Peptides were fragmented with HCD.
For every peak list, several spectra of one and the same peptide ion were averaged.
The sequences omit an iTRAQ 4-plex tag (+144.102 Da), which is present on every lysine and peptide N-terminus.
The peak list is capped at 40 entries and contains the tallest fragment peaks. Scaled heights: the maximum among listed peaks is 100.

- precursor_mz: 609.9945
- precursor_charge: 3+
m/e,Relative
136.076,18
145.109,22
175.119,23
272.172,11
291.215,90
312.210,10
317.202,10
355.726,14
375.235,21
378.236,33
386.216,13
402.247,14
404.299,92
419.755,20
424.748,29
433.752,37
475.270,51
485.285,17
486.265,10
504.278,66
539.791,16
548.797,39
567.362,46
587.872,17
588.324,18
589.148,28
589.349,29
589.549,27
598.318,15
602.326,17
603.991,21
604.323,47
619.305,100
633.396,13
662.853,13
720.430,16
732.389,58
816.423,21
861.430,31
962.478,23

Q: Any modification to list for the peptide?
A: No.

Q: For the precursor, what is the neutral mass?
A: With 1.00728 as the proton mass, (m/z − 1.00728) × 3 = 1826.962 Da.

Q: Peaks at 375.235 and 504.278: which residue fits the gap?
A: Peak-to-peak difference 129.043; matches glutamate (E), residue mass 129.043.

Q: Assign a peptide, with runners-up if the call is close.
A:
1) KFSSQTEIDEISR: firm

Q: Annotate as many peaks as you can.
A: 145.11 [whole tag], 175.12 [y1], 317.20 [b3-18^2], 375.24 [y3], 424.75 [b5-18^2], 433.75 [b5^2], 475.27 [b6-18^2], 486.27 [y4-18], 504.28 [y4], 539.79 [b7-18^2], 548.80 [b7^2], 603.99 [parent-18^3], 604.32 [parent-17^3], 619.31 [y5], 633.40 [b3-18], 662.85 [b9^2], 720.43 [b4-18], 732.39 [y6], 861.43 [y7], 962.48 [y8]

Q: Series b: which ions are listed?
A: b5, b7 and b9.

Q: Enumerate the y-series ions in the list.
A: y1, y3, y4, y5, y6, y7 and y8.